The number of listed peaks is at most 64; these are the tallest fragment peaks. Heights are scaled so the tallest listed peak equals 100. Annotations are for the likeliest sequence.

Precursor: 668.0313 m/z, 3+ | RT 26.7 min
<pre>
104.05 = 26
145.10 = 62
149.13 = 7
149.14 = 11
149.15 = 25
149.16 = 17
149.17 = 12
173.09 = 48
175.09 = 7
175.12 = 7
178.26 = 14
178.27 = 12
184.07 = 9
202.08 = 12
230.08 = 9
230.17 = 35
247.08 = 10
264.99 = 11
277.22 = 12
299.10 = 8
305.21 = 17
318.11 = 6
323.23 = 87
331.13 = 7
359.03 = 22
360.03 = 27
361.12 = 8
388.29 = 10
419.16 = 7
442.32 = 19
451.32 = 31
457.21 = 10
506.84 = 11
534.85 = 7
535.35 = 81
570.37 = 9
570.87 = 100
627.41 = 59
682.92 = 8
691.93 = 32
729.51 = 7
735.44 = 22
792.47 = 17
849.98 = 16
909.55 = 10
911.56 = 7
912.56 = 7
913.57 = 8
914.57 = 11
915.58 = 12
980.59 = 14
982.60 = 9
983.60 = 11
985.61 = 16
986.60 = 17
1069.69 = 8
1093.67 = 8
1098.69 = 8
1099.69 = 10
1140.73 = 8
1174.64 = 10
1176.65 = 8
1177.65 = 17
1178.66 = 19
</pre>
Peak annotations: [(451.32, "y1"), (442.32, "y2^2"), (506.84, "y3^2"), (1069.69, "y4"), (535.35, "y4^2"), (1140.73, "y5"), (570.87, "y5^2"), (627.41, "y6^2"), (691.93, "y7^2"), (735.44, "y8^2"), (792.47, "y9^2"), (849.98, "y10^2"), (173.09, "b2"), (419.16, "b4"), (682.92, "y7-H2O^2"), (145.10, "a2"), (184.07, "NS-H2O internal"), (202.08, "NS internal"), (230.08, "DN internal"), (247.08, "MD internal"), (318.11, "AMD internal"), (331.13, "NSE internal"), (361.12, "MDN internal"), (104.05, "imm M"), (305.21, "whole tag")]
Plausible peptides: {"TAMDNSEIAGEK[+304.2071]K[+304.2071]": "99%"}
Formula: C72[13C]14H146N18[15N]4O29S; Calculated monoisotopic mass: 2001.0698 Da; Matched intensity: 53%; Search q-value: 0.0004; Organism: Mus musculus; Measured neutral mass: 2001.072 Da

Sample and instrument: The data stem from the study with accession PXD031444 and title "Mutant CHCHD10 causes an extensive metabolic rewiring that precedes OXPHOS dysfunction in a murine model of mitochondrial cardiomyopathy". In terms of species, the sample is from Mus musculus. Sample conditions: material: heart. Protease: trypsin. Acquisition: HCD on Orbitrap Fusion Lumos.